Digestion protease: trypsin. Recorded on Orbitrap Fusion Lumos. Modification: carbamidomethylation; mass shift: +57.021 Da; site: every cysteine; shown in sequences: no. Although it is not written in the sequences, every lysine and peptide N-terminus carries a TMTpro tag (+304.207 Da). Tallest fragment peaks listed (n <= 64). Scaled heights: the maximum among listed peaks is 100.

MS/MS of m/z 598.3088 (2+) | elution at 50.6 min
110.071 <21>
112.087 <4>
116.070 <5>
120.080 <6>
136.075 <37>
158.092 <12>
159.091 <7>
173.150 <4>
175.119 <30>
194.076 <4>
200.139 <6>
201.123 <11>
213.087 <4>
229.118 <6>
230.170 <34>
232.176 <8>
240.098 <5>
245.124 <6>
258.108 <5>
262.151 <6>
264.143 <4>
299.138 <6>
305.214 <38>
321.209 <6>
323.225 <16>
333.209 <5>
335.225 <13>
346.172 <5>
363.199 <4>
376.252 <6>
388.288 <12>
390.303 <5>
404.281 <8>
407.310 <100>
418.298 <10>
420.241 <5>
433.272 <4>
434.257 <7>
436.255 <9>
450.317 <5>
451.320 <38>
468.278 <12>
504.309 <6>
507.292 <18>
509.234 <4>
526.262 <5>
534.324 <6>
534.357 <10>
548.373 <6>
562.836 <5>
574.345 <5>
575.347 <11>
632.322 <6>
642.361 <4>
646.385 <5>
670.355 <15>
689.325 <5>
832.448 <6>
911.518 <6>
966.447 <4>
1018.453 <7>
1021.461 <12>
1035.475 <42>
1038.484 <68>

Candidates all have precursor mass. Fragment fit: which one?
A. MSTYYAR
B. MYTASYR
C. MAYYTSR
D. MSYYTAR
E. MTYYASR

Result: C, MAYYTSR. Matched b and y ion counts: 2 for A, 2 for B, 8 for C, 2 for D and 3 for E.

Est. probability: 99%
Assignments:
- y1, 175.119
- y2, 262.151
- y3, 363.199
- y4, 526.262
- y5, 689.325
- b1, 436.255
- b2, 507.292
- b3, 670.355
- y1-NH3, 158.092
- y2-NH3, 245.124
- y3-NH3, 346.172
- y4-NH3, 509.234
- a3, 642.361
- imm R-NH3, 112.087
- imm Y, 136.075
- intact tag, 305.214